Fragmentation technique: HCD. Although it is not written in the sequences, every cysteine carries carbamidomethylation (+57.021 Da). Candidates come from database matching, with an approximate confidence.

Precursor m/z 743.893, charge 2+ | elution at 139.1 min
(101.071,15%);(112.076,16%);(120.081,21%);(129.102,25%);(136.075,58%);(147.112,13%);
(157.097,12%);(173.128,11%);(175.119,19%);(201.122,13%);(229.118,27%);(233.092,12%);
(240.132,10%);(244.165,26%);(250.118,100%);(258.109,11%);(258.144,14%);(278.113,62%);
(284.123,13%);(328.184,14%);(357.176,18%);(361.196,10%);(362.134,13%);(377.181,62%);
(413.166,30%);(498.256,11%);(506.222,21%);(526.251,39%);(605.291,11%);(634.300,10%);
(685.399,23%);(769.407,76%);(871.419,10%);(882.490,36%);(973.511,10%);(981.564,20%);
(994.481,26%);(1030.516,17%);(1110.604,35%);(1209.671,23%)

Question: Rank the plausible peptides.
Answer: NYVEVLPADEIPK
How sure: 99%

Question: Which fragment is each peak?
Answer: {"a2": 250.118, "y7": 769.407, "b3": 377.181, "b2": 278.113, "imm. Y": 136.075, "int(PADEI)": 526.251, "y8": 882.490, "y10": 1110.604, "int(PADE)": 413.166, "int(VE)": 229.118, "y2": 244.165, "y1-18": 129.102, "y11": 1209.671, "b4": 506.222, "y9": 981.564, "int(VEV)": 328.184, "int(VE-28)": 201.122, "y1": 147.112, "int(PAD)": 284.123, "b5": 605.291}

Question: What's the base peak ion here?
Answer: Identity of m/z 250.118: a2 - the first 2 residues (NY), charge 1+, minus CO.

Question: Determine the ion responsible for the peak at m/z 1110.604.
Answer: The m/z 1110.604 peak is y10, meaning the last 10 residues (EVLPADEIPK), charge 1+.

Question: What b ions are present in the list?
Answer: b2, b3, b4 and b5.

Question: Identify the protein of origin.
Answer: Vinexin (SORBS3, O60504), residues 432 to 444.